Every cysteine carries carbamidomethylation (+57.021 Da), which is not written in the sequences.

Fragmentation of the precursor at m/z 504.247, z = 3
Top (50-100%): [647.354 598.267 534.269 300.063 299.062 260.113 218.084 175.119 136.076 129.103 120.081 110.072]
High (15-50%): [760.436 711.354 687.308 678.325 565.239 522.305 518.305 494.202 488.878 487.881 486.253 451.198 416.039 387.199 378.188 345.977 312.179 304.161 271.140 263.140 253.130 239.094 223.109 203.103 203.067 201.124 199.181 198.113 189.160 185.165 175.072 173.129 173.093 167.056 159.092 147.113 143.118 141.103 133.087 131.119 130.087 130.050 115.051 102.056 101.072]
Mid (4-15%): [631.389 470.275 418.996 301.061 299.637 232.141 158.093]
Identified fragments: 101.072 = immonium Q | 102.056 = immonium E | 120.081 = immonium F | 158.093 = y1-NH3 | 175.072 = a2 | 175.119 = y1 | 203.067 = b2 | 299.637 = y4++ | 304.161 = y2 | 387.199 = y3-CH4SO | 451.198 = y3 | 470.275 = int. NK[+114.0429]L | 534.269 = y4-CH4SO | 598.267 = y4 | 647.354 = y5-CH4SO | 687.308 = b5 | 711.354 = y5 | 760.436 = y6-CH4SO
Rank 1: DSQNK[+114.0429]LIFM[+15.9949]ER - 90%
PTMs: a diglycine remnant of ubiquitin on K5 and oxidation on M9 | Formula: C63H103N19O22S | Intensity explained: 36% | Bonds covered: 7 of 10 | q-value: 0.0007 | Organism: Homo sapiens | Neutral mass: 1509.719 Da

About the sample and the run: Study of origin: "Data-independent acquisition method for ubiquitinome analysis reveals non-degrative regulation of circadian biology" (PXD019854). The origin of the sample is Homo sapiens. Recorded for this sample: strain: U2OS; material: cells; treatment: MG132 (proteasome inhibitor); dose: 10 µM; time: 4 h; medium: DMEM with 10% fetal bovine serum; extract: diGly (K-ε-GG) antibody enrichment; fraction: pool P2. Digestion protease: trypsin. These are HCD spectra acquired on Q Exactive.